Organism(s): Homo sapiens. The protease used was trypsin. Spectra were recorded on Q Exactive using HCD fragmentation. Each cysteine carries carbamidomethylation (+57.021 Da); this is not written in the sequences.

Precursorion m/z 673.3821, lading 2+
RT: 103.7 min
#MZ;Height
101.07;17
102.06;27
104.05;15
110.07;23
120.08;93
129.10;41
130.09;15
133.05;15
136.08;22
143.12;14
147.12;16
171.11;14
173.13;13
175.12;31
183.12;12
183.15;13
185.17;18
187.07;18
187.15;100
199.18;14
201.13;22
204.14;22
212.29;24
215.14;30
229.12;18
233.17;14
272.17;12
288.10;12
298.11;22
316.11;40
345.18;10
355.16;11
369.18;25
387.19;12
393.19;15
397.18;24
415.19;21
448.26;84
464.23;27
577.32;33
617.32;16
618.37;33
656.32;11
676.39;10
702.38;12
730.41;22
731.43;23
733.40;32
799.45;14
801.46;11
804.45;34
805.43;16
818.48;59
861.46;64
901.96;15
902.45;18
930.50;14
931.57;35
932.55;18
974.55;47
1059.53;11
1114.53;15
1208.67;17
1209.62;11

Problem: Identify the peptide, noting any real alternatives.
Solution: EGEVISLGLPFGK (0.99)

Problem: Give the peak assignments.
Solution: 102.06 (a1); 120.08 (imm(F)); 129.10 (y1-H2O); 130.09 (y1-NH3); 147.12 (y1); 187.07 (b2); 204.14 (y2); 298.11 (b3-H2O); 316.11 (b3); 387.19 (a4); 397.18 (b4-H2O); 415.19 (b4); 448.26 (y4); 618.37 (y6); 731.43 (y7); 801.46 (y8-NH3); 818.48 (y8); 931.57 (y9)

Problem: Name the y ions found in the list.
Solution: y1, y2, y4, y6, y7, y8 and y9.